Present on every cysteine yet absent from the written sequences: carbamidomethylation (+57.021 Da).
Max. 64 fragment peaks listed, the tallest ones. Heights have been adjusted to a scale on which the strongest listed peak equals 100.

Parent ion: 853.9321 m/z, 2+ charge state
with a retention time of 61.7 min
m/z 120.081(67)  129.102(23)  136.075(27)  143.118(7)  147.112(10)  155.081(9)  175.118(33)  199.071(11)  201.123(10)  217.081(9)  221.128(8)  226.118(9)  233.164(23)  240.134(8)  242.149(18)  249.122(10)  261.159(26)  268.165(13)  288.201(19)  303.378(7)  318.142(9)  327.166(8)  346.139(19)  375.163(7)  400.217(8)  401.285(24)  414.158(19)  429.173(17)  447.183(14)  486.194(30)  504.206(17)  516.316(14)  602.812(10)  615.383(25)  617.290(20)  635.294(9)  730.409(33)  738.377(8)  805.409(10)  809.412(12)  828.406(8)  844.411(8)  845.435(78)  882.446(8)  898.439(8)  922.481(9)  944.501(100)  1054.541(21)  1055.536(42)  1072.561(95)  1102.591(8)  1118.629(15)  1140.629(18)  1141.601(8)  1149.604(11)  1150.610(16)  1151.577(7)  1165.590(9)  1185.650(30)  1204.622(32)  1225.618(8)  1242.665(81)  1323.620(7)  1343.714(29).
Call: ESFTGLQVDDVDLIR 99%
Formula: C74H119N19O27
Theoretical neutral mass: 1705.8523 Da
Explained intensity: 64%
Cleavages seen: 13 of 14
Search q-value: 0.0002
Order not shown by the fragments: E1-S2
Peak identities: y8 at 944.50, y9 at 1072.56, y11 at 1242.67, y7 at 845.44, F immonium at 120.08, y9-NH3 at 1055.54, y1 at 175.12, y6 at 730.41, y10 at 1185.65, y12 at 1343.71, y5 at 615.38, y3 at 401.29, y9-H2O at 1054.54, b6-H2O at 617.29, y2 at 288.20, b3-H2O at 346.14, int. LQ at 242.15, b5-H2O at 504.21, y4 at 516.32, b4-H2O at 447.18, b2-H2O at 199.07, int. FT at 249.12, b2 at 217.08, int. TGLQ at 400.22, int. FT-CO at 221.13, b8-H2O at 844.41, y7-NH3 at 828.41

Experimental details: The protease here was trypsin. Fragmented using HCD.